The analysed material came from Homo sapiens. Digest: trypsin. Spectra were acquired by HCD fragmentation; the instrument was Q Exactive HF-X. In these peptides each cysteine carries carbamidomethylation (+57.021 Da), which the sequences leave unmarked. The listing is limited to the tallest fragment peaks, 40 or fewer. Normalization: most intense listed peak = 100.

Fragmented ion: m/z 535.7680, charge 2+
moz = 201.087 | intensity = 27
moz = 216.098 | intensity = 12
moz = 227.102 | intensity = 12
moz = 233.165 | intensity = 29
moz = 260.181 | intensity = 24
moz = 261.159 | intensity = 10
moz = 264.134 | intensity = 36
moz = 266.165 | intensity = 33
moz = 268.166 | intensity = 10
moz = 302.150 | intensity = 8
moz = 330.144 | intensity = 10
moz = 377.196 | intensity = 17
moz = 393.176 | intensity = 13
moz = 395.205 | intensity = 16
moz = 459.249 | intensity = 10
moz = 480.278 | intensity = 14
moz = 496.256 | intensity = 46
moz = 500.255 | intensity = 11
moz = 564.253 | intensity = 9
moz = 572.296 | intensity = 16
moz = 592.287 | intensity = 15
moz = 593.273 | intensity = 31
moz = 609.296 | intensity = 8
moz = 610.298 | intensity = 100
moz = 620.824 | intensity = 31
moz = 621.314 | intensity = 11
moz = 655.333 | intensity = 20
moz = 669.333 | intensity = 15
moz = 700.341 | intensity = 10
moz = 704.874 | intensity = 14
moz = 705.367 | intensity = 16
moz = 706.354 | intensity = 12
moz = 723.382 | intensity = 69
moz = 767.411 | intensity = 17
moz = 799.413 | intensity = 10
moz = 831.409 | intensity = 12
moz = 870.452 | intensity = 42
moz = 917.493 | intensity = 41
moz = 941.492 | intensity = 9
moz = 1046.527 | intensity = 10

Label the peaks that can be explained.
266.165 [y2 +DK[Label:2H(4)]], 395.205 [y3 +E], 496.256 [y4 +T], 610.298 [y5 +N], 723.382 [y6 +L], 870.452 [y7 +F], 941.492 [y8 +A], 201.087 [b2 +EA], 377.196 [y3-H2O], 592.287 [y5-H2O], 593.273 [y5-NH3], 705.367 [y6-H2O], 706.354 [y6-NH3], 330.144 [b3-H2O], 216.098 [internal NT], 233.165 [internal FL-CO], 261.159 [internal FL]

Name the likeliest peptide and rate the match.
  EAFLNTEDK[Label:2H(4)] | 0.99